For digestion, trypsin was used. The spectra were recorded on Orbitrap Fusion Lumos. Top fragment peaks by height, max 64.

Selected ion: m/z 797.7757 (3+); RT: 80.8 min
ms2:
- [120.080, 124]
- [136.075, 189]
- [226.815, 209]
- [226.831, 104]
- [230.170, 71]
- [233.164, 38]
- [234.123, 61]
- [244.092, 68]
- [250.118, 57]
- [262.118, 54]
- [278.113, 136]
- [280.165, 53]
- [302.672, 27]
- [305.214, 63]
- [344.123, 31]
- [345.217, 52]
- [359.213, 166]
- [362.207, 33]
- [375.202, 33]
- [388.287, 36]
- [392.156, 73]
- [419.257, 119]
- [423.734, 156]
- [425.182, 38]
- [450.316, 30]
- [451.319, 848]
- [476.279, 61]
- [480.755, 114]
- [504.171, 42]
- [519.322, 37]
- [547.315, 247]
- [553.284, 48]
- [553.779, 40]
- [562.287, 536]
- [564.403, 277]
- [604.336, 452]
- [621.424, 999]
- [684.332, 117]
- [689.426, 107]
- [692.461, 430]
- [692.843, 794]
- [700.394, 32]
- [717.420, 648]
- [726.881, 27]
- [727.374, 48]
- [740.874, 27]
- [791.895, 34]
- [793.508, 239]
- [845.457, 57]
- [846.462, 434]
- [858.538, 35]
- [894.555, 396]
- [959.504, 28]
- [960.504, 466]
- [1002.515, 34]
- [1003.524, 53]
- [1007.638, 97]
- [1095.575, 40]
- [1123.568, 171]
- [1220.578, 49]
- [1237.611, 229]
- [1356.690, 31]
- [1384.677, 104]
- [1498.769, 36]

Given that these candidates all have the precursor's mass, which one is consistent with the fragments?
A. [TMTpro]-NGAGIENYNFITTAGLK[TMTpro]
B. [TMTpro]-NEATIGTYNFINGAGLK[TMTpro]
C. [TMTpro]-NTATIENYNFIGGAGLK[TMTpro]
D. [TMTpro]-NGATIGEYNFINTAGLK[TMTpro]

Option A, [TMTpro]-NGAGIENYNFITTAGLK[TMTpro]. The matched b and y ions number 17 for A, 5 for B, 5 for C and 8 for D.

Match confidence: confident
Ions assigned:
621.424 → y3
451.319 → y1
717.420 → b5
960.504 → b7
604.336 → b4
846.462 → b6
692.461 → y4
894.555 → y6
564.403 → y2
547.315 → b3
793.508 → y5
1237.611 → b9
136.075 → Imm-Y
1123.568 → b8
278.113 → NY internal
120.080 → Imm-F
419.257 → b1
689.426 → a5
1384.677 → b10
1007.638 → y7
392.156 → NYN internal
244.092 → EN internal
305.214 → whole tag
476.279 → b2
234.123 → NF-CO internal
250.118 → NY-CO internal
262.118 → NF internal
1220.578 → b9-NH3
1095.575 → a8
425.182 → YNF internal
519.322 → a3
375.202 → NFI internal
362.207 → FIT internal
700.394 → b5-NH3
1356.690 → a10